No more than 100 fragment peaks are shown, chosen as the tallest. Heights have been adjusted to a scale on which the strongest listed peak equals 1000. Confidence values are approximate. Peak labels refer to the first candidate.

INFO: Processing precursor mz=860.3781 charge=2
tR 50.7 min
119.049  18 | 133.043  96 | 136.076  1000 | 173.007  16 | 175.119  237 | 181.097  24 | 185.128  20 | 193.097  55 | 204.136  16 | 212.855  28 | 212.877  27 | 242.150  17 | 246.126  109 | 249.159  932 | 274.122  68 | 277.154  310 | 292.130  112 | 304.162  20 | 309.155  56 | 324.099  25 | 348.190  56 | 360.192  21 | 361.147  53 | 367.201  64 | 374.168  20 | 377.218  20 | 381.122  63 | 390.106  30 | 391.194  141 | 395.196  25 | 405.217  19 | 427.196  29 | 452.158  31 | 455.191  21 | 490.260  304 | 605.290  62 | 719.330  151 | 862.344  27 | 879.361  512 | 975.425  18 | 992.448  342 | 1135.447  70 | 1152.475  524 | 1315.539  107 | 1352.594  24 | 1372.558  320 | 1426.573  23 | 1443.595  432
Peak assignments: {"133.043": "immonium C(cam)", "136.076": "immonium Y", "175.119": "y1", "185.128": "int(IA)", "242.150": "int(IAG)", "246.126": "int(C(+57.02)I-CO)", "249.159": "a2", "274.122": "int(C(+57.02)I)", "277.154": "b2", "292.130": "int(AGY)", "304.162": "y2", "324.099": "int(YC(+57.02))", "348.190": "b3", "374.168": "y3-NH3", "377.218": "a4", "381.122": "int(GYC(+57.02))", "390.106": "int(C(+57.02)ND)", "391.194": "y3", "405.217": "b4", "452.158": "int(AGYC(+57.02))", "490.260": "y4", "605.290": "y5", "719.330": "y6", "879.361": "y7", "975.425": "y8-NH3", "992.448": "y8", "1135.447": "y9-NH3", "1152.475": "y9", "1315.539": "y10", "1372.558": "y11", "1426.573": "y12-NH3", "1443.595": "y12"}
Possible sequences:
1) YIAGYC(+57.02)IC(+57.02)NDVSER, 0.99
Modified residues: carbamidomethylation on C6 and carbamidomethylation on C8
Chemical formula: C72H110N20O25S2
Calculated monoisotopic mass: 1718.7392 Da
Precursor error: +1.4 ppm
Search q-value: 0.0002
Order taken from the database: Y1-I2

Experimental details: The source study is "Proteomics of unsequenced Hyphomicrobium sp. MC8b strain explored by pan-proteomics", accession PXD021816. Source species: Hyphomicrobium sp. MC8b. For digestion, trypsin was used. The peptides were measured on Q Exactive HF.